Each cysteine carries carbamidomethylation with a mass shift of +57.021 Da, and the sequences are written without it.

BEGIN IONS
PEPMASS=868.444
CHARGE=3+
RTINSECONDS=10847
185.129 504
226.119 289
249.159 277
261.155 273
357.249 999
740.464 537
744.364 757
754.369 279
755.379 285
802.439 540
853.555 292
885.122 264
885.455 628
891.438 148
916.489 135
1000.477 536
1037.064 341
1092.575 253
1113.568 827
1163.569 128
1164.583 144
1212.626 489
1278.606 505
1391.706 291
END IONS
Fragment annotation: b(12) 1113.568; y(6) 744.364; y(14)^2+ 802.439; b(11) 1000.477; y(11) 1278.606; b(13) 1212.626; y(12) 1391.706; b(16)-H2O^2+ 755.379; a(2) 249.159; y(2) 261.155; y(7) 891.438; y(10) 1163.569
Leading candidate: YIGGHGTSIGGIVIDSGKFPWAENK
Confidence: fairly high, 90%
Mods: none; Molecular formula: C119H179N31O35; From protein: O-acetylhomoserine (Thiol)-lyase (PP_2528, Q88JW9); Protein positions: 205-229; Measured neutral mass: 2602.310 Da; Order not shown by the fragments: Y1-G11, S16-K18, P20-E23, N24-K25

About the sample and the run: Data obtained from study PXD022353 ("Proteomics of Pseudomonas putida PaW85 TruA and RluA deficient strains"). The sample originates from Pseudomonas putida KT2440. Experimental condition: strain: PaW85 (KT2440 isogenic); material: whole cells; genotype: rluA deletion; medium: M9 glucose + casamino acids; time: mid-log phase. Protein digestion was performed with trypsin. Measurements were performed with LTQ Orbitrap XL as the instrument.